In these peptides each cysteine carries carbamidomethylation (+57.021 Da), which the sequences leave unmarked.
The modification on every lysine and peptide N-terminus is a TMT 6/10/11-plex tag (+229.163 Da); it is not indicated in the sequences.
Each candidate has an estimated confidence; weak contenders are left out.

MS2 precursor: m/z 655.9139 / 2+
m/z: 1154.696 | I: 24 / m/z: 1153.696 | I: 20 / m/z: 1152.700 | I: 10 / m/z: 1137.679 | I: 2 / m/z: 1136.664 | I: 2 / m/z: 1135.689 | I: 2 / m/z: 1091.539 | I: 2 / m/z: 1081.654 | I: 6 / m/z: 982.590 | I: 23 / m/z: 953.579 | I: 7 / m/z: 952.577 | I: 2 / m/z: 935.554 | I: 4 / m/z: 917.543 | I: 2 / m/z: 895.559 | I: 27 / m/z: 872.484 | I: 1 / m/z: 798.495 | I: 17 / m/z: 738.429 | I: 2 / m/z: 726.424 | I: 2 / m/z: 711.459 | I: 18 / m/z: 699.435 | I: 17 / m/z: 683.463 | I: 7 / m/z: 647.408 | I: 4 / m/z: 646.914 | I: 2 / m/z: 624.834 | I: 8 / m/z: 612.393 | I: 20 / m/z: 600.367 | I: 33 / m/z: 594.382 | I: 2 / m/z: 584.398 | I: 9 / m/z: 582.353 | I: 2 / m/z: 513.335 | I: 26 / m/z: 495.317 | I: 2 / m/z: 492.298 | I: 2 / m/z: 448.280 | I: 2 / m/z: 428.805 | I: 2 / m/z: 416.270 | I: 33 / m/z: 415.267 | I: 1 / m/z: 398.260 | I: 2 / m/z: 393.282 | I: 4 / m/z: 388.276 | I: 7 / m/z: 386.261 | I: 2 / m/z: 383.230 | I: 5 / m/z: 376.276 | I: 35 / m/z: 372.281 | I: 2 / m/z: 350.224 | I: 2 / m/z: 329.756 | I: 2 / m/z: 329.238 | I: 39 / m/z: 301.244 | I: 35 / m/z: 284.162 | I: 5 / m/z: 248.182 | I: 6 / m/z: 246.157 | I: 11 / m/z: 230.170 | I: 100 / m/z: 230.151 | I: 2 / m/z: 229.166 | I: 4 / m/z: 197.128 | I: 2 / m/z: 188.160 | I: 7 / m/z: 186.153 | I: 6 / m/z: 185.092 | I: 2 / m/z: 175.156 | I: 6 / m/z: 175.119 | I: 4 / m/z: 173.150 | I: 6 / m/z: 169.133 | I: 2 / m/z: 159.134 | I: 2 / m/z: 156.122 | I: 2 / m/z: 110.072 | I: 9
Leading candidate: VSPVVSHK
Match probability: 0.99
Molecular formula: C54[13C]8H105N13[15N]2O15; Theoretical neutral mass: 1309.8124 Da; Bond coverage: 6 of 7; Source protein: Integrin alpha-V (ITGAV, P06756); Position in protein: 756-763; Protein's organism: Homo sapiens; Observed mass: 1309.813 Da
Peaks accounted for: y(1) at 376.276; y(2) at 513.335; y(3) at 600.367; y(4) at 699.435; y(4)++ at 350.224; y(6) at 895.559; y(6)++ at 448.280; y(7) at 982.590; b(1) at 329.238; b(2) at 416.270; b(4) at 612.393; b(5) at 711.459; b(6) at 798.495; b(7) at 935.554; y(3)-H2O at 582.353; b(2)-H2O at 398.260; b(3)-H2O at 495.317; b(4)-H2O at 594.382; b(7)-H2O at 917.543; a(1) at 301.244; a(2) at 388.276; a(4) at 584.398; a(5) at 683.463; precursor-H2O++ at 646.914; internal PV-CO at 169.133; internal SP at 185.092; internal PV at 197.128; internal SPV at 284.162; internal SPVV at 383.230; immonium H at 110.072; tag ion at 230.170

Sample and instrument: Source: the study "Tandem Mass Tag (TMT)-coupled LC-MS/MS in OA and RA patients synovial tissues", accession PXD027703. Source organism: Homo sapiens. Quantitative proteomics comparing synovial tissue from rheumatoid arthritis and osteoarthritis patients undergoing joint replacement. Patient samples were pooled into three groups per disease, TMT-labelled, combined into one multiplex and fractionated by high pH reversed phase; each run is one fraction of the mixed sample. Recorded for this sample: run type: fraction series; material: synovial tissue; mixed groups: rheumatoid arthritis pools and osteoarthritis pools; extract: high pH reversed-phase peptide fraction. Cleavage enzyme: trypsin. For these measurements the instrument was Q Exactive and fragmentation was done by HCD.